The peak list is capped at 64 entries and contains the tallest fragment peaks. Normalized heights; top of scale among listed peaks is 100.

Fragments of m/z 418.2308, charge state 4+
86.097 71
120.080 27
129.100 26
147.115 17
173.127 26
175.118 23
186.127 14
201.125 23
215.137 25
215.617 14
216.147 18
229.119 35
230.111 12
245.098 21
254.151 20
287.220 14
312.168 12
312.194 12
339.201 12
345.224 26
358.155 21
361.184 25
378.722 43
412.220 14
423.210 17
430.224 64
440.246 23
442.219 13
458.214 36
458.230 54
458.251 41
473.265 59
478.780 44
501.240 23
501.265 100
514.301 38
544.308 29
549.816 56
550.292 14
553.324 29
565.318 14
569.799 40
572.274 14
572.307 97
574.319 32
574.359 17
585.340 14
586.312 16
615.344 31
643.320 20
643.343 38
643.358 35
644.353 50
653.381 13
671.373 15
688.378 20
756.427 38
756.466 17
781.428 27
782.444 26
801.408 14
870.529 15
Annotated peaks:
* 175.12 = y1 +R
* 361.18 = y3 +AD
* 458.23 = y4 +P
* 643.36 = y6 +GK
* 756.43 = y7 +L
* 378.72 = y7^2
* 478.78 = y9^2 +SI
* 514.30 = y10^2 +A
* 549.82 = y11^2 +A
* 585.34 = y12^2 +A
* 430.22 = b3 +RLC[+57.0215]
* 215.62 = b3^2
* 501.27 = b4 +A
* 572.31 = b5 +A
* 643.34 = b6 +A
* 801.41 = b8 +AS
* 412.22 = b3-H2O
* 473.27 = a4
* 544.31 = a5
* 615.34 = a6
* 173.13 = int. SI-CO
* 201.13 = int. SI
* 86.10 = imm(L/I)
Likeliest peptide: RLC[+57.0215]AAAASILGKPADR (very high, 99%)
Modified residues: carbamidomethylation on C3
Formula: C70H124N24O21S
Precursor mass error: -9.1 ppm
Cleavages seen: 11 of 15
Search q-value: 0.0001

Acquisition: The sample is from Homo sapiens. Sample conditions: strain: induced pluripotent stem cell line 606A1, passage 46; material: cell lysate. The peptides come from proteins digested with trypsin. Acquisition was done on TripleTOF 5600.